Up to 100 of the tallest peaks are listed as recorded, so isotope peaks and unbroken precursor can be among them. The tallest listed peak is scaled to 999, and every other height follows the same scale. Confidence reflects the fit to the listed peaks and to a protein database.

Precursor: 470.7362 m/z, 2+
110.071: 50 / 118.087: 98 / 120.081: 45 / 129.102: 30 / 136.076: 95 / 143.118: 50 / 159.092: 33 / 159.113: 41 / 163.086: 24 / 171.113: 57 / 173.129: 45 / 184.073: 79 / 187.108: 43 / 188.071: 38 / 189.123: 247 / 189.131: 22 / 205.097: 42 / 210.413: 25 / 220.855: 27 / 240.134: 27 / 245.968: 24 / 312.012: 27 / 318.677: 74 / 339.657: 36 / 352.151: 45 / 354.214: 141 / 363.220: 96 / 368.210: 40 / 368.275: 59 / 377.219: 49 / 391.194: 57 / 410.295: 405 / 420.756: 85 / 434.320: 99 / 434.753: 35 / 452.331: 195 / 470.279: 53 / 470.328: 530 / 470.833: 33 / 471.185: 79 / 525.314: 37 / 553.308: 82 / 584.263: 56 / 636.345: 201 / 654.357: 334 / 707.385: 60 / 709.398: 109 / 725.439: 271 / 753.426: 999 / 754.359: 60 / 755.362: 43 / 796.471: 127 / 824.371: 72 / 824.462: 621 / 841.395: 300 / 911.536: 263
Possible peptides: {"VSAVHANGW": "90%"}
Mods: none | Explained intensity: 11% | Bond coverage: 4 of 8 | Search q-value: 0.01 | Source protein: Cytochrome c oxidase assembly protein COX18, mitochondrial (COX18, Q8N8Q8) | Position in protein: 46-54 | Organism: Homo sapiens | Measured neutral mass: 939.458 Da | Order not shown by the fragments: A3-V4, H5-G8
Fragment annotation:
| m/z | ion |
|---|---|
| 110.071 | immonium H |
| 159.092 | immonium W |
| 159.113 | a2 |
| 187.108 | b2 |
| 205.097 | y1 |
| 240.134 | b3-18 |
| 584.263 | y5 |
| 754.359 | y7 |
| 755.362 | y7 13C |
| 824.371 | y8-17 |
| 841.395 | y8 |

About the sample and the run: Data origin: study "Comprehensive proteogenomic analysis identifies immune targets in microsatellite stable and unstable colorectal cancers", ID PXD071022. Taxon: Homo sapiens. Recorded for this sample: material: primary tumor tissue (colon); clinical group: colorectal adenocarcinoma; extract: HLA class I peptides (W6/32 immunoprecipitation). Sample preparation did not include digestion with a protease. Acquisition instrument: Orbitrap Ascend.